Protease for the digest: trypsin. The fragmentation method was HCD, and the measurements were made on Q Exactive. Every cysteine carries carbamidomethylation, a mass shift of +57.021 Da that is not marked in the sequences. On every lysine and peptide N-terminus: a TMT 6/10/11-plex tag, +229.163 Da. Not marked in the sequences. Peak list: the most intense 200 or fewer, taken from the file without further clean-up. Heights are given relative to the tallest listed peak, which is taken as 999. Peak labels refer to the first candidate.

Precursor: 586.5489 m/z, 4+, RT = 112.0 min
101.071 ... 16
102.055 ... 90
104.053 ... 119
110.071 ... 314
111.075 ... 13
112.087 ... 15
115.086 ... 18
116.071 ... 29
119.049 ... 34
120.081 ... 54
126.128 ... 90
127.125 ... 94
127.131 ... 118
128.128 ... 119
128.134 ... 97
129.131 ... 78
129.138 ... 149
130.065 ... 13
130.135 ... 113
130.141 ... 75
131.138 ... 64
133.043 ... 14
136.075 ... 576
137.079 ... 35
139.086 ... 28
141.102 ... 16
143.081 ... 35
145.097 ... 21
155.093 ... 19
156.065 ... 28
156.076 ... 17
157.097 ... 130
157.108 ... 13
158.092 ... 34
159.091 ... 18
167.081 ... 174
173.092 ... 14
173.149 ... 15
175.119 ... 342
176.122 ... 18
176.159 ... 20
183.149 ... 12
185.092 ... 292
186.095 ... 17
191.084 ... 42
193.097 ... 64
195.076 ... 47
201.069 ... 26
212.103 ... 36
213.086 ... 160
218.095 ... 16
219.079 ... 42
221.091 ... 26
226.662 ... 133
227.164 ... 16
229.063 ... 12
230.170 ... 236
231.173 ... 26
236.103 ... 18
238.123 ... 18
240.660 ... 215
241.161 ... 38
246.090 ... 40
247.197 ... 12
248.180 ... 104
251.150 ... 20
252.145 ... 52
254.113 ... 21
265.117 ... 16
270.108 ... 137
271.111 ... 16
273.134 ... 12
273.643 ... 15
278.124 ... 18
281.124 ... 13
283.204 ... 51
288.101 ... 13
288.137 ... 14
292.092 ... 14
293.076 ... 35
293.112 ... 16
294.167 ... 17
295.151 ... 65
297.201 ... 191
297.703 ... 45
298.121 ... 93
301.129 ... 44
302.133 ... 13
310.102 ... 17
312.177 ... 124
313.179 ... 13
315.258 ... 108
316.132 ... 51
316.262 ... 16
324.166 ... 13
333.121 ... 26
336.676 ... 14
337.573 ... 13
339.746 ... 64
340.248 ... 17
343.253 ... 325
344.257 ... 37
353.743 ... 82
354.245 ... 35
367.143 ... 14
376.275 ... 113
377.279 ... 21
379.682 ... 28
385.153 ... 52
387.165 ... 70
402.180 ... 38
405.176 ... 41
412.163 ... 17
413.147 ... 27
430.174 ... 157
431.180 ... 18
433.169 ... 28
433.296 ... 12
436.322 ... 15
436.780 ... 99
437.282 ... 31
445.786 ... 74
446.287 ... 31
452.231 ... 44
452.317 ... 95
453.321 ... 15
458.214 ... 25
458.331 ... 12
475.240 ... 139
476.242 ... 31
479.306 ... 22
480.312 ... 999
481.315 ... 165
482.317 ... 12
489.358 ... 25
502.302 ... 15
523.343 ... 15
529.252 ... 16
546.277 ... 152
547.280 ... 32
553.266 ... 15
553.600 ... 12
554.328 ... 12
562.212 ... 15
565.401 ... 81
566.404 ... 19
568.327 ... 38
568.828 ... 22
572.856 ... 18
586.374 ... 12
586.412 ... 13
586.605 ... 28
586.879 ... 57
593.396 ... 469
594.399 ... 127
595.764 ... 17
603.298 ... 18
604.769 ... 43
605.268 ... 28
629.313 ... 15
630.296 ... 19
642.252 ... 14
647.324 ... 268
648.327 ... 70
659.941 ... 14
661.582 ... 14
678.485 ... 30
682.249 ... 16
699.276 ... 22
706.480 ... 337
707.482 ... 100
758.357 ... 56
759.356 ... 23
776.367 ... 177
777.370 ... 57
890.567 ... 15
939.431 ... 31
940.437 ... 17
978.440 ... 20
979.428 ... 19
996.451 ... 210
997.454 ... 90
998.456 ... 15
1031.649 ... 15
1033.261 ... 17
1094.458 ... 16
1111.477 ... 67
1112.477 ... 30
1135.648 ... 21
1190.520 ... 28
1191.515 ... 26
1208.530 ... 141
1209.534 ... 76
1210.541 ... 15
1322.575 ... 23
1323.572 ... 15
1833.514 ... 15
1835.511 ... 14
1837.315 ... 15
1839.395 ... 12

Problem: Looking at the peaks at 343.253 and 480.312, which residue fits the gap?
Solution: The spacing of 137.059 matches histidine (H), whose residue mass is 137.059.

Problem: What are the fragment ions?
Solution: 175.119 is y1 +R, 312.177 is y2 +H, 475.240 is y3 +Y, 238.123 is y3²⁺, 546.277 is y4 +A, 273.643 is y4²⁺, 647.324 is y5 +T, 324.166 is y5²⁺, 776.367 is y6 +E, 939.431 is y7 +Y, 996.451 is y8 +G, 1111.477 is y9 +D, 1208.530 is y10 +P, 604.769 is y10²⁺, 1322.575 is y11 +N, 343.253 is b1 +I, 480.312 is b2 +H, 240.660 is b2²⁺, 593.396 is b3 +L, 297.201 is b3²⁺, 706.480 is b4 +L, 353.743 is b4²⁺, 890.567 is b6 +PS, 445.786 is b6²⁺, 1135.648 is b8 +MN, 568.327 is b8²⁺, 157.108 is y1-H2O, 158.092 is y1-NH3, 294.167 is y2-H2O, 295.151 is y2-NH3, 458.214 is y3-NH3, 529.252 is y4-NH3, 629.313 is y5-H2O, 630.296 is y5-NH3, 758.357 is y6-H2O, 379.682 is y6-H2O²⁺, 978.440 is y8-H2O, 979.428 is y8-NH3, 1094.458 is y9-NH3, 1190.520 is y10-H2O, 595.764 is y10-H2O²⁺, 436.780 is b6-H2O²⁺, 502.302 is b7-H2O²⁺, 315.258 is a1, 452.317 is a2, 565.401 is a3, 678.485 is a4, 145.097 is int(TA-CO), 157.097 is int(PS-CO), 167.081 is int(PS-H2O), 173.092 is int(TA), 185.092 is int(PS), 191.084 is int(SM-CO), 193.097 is int(GY-CO), 201.069 is int(SM-H2O), 212.103 is int(NP), 213.086 is int(PD), 218.095 is int(MN-CO), 219.079 is int(SM), 221.091 is int(GY), 246.090 is int(MN), 251.150 is int(HL), 265.117 is int(YE-CO), 270.108 is int(PDG), 273.134 is int(YH-CO), 293.112 is int(YE), 298.121 is int(PSM-H2O), 301.129 is int(YH), 302.133 is int(ETA), 316.132 is int(PSM), 333.121 is int(SMN), 430.174 is int(PSMN), 433.169 is int(PDGY), 562.212 is int(PDGYE), 642.252 is int(PSMNPD), 102.055 is imm E, 104.053 is imm M, 110.071 is imm H, 112.087 is imm R-NH3, 136.075 is imm Y, 230.170 is intact tag, 126.128 is tag reporter, 127.125 is tag reporter, 127.131 is tag reporter, 128.128 is tag reporter, 128.134 is tag reporter, 129.131 is tag reporter, 129.138 is tag reporter, 130.135 is tag reporter, 130.141 is tag reporter, 131.138 is tag reporter, 111.075 is imm H+i, 137.079 is imm Y+i, 176.122 is y1+i, 186.095 is int(PS)+i, 231.173 is intact tag+i, 241.161 is b2²⁺+i, 271.111 is int(PDG)+i, 297.703 is b3²⁺+i, 313.179 is y2+i, 316.262 is a1+i, 344.257 is b1+i, 354.245 is b4²⁺+i, 431.180 is int(PSMN)+i, 437.282 is b6-H2O²⁺+i, 446.287 is b6²⁺+i, 453.321 is a2+i, 476.242 is y3+i, 481.315 is b2+i, 482.317 is b2+2i, 547.280 is y4+i, 566.404 is a3+i, 568.828 is b8²⁺+i, 594.399 is b3+i, 605.268 is y10²⁺+i, 648.327 is y5+i, 707.482 is b4+i, 759.356 is y6-H2O+i, 777.370 is y6+i, 940.437 is y7+i, 997.454 is y8+i, 998.456 is y8+2i, 1112.477 is y9+i, 1191.515 is y10-H2O+i, 1209.534 is y10+i, 1210.541 is y10+2i, 1323.572 is y11+i

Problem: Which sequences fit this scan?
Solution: IHLLPSMNPDGYETAYHR
Chance of being right: 99%

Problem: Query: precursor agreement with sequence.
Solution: Using the theoretical m/z of 586.5493, one obtains an error of -0.7 ppm.

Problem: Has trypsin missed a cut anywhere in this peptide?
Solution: No, none.